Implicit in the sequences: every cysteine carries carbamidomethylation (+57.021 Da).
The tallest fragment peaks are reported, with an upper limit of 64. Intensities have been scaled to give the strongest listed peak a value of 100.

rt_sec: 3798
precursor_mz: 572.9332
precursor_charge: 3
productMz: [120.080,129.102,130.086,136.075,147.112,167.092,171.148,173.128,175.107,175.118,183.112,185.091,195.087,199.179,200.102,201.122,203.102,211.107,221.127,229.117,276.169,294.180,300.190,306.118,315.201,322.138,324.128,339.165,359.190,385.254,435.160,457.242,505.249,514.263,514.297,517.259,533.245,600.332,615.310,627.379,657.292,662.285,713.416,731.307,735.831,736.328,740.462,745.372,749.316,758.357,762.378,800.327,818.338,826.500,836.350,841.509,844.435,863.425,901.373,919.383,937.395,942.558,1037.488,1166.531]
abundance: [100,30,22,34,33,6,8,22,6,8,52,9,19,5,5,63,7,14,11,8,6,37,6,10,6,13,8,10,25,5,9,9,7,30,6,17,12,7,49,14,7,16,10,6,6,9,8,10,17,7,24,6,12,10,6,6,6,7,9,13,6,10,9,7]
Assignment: EVQGHESSTFTGYFK
Chance of being right: 99%
Also possible: nothing close
Molecular formula: C77H109N19O26; Theoretical neutral mass: 1715.7791 Da; Precursor error: -0.8 ppm; Share of listed intensity explained: 64%; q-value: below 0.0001; Taxon: Sparus aurata; Observed mass: 1715.778 Da; Residues whose order the peaks leave open: E1-V2, Q3-H5
Assignments: 120.080 = imm F | 201.122 = a2 | 615.310 = y5 | 294.180 = y2 | 136.075 = imm Y | 147.112 = y1 | 514.263 = y4 | 129.102 = y1-H2O | 762.378 = y6 | 130.086 = y1-NH3 | 195.087 = int(GH) | 749.316 = b7-H2O | 662.285 = b6-H2O | 211.107 = b2-H2O | 322.138 = int(TGY) | 533.245 = b5-H2O | 339.165 = b3-H2O | 306.118 = int(GHE-H2O) | 457.242 = y3 | 736.328 = y13-NH3++ | 1037.488 = y9 | 324.128 = int(GHE) | 229.117 = b2 | 863.425 = y7 | 1166.531 = y10 | 276.169 = y2-H2O | 167.092 = int(GH-CO) | 836.350 = b8-H2O | 937.395 = b9-H2O | 735.831 = y13-H2O++

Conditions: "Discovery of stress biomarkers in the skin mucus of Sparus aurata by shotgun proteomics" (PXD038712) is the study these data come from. The sample material stems from Sparus aurata. Peptides were produced with trypsin as the protease. These spectra were measured on Q Exactive.